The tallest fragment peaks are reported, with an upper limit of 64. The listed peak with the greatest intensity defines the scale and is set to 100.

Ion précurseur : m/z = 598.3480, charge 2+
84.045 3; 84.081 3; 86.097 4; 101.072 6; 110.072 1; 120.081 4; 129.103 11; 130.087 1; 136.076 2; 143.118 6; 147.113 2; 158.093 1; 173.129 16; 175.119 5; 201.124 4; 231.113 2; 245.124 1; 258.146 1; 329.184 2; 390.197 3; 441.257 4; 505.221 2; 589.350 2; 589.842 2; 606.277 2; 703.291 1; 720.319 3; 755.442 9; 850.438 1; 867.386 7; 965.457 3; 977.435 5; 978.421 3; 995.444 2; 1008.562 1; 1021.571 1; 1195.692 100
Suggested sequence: [Carbamidomethyl]-INRPPVSLSR 35%
Neutral mass: 1194.681 Da
Peak labels:
- y1, 175.119
- y7, 755.442
- b3, 441.257
- b9, 1021.571
- y1-NH3, 158.093
- y2-NH3, 245.124
- y9-NH3, 1008.562
- a1, 143.118
- parent-H2O^2, 589.350
- parent-NH3^2, 589.842
- parent, 1195.692
- immonium L/I, 86.097

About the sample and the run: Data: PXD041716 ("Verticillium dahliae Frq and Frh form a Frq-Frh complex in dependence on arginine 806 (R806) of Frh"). The sample was taken from Verticillium dahliae JR2. Experimental condition: strain: JR2; material: mycelium; medium: simulated xylem medium; time: 2 days; extract: GFP pull-down eluate. For digestion, trypsin was used. Acquisition instrument: Q Exactive HF. Multiply charged fragments may be listed at their singly charged m/z, since the data were charge-deconvoluted.